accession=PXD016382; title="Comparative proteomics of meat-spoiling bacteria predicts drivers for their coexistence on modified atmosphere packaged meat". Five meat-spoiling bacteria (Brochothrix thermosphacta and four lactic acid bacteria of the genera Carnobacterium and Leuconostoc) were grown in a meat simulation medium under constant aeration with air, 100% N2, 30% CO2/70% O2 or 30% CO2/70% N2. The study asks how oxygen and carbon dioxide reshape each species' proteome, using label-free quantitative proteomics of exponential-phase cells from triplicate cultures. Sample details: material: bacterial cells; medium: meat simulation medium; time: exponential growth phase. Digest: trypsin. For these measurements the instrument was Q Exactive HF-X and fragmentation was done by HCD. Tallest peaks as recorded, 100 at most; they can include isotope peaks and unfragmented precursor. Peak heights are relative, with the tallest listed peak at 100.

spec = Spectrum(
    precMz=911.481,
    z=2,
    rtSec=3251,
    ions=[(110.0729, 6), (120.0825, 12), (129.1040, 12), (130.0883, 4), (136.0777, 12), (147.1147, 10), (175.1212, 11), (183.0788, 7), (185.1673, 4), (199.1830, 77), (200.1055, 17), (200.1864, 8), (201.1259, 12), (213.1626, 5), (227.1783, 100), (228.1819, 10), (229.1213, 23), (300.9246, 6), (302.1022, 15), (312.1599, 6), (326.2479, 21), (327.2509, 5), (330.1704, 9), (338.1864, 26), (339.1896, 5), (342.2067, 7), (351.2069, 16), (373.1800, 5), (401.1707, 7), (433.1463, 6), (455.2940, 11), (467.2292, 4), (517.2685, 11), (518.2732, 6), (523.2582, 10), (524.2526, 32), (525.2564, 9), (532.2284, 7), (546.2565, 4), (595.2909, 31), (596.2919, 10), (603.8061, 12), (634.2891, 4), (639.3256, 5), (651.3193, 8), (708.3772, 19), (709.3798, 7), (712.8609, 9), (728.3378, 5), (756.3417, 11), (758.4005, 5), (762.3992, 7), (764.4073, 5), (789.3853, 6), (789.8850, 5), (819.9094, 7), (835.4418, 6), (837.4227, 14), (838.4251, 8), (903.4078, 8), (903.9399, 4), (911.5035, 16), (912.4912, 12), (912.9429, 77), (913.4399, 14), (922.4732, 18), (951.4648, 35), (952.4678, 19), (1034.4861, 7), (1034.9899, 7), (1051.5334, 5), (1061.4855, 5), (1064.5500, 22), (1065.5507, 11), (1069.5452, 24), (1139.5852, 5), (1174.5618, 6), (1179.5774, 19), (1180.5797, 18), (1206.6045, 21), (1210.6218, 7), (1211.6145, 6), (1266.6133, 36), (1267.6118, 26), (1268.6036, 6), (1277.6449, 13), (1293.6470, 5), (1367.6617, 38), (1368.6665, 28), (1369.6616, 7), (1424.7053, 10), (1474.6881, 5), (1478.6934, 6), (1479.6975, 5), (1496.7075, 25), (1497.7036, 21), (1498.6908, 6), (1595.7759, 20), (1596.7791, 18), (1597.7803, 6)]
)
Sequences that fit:
- LIVETSDLNELAGEYR | 0.99
Mods: none
Calculated mass: 1820.9156 Da
Protein: UDP-N-acetylmuramyl-tripeptide synthetase (murE, A0ABS7V3T1)
Residues: 282-297
Measured neutral mass: 1820.947 Da
Order taken from the database: none
Fragment matches:
136.0777 → imm. Y
175.1212 → y1
185.1673 → IV-CO internal
199.1830 → a2
200.1864 → a2 iso1
201.1259 → VE-CO internal
213.1626 → IV internal
227.1783 → b2
228.1819 → b2 iso1
229.1213 → VE internal
312.1599 → VET-H2O internal
326.2479 → b3
327.2509 → b3 iso1
330.1704 → VET internal
338.1864 → y2
339.1896 → y2 iso1
342.2067 → IVE internal
455.2940 → b4
467.2292 → y3
524.2526 → y4
525.2564 → y4 iso1
595.2909 → y5
596.2919 → y5 iso1
708.3772 → y6
709.3798 → y6 iso1
758.4005 → b7
789.3853 → y14-H2O^2+
789.8850 → y14-H2O^2+ iso1
837.4227 → y7
838.4251 → y7 iso1
951.4648 → y8
952.4678 → y8 iso1
1064.5500 → y9
1065.5507 → y9 iso1
1179.5774 → y10
1180.5797 → y10 iso1
1266.6133 → y11
1267.6118 → y11 iso1
1367.6617 → y12
1368.6665 → y12 iso1
1369.6616 → y12 iso2
1478.6934 → y13-H2O
1479.6975 → y13-H2O iso1
1496.7075 → y13
1497.7036 → y13 iso1
1595.7759 → y14
1596.7791 → y14 iso1
1597.7803 → y14 iso2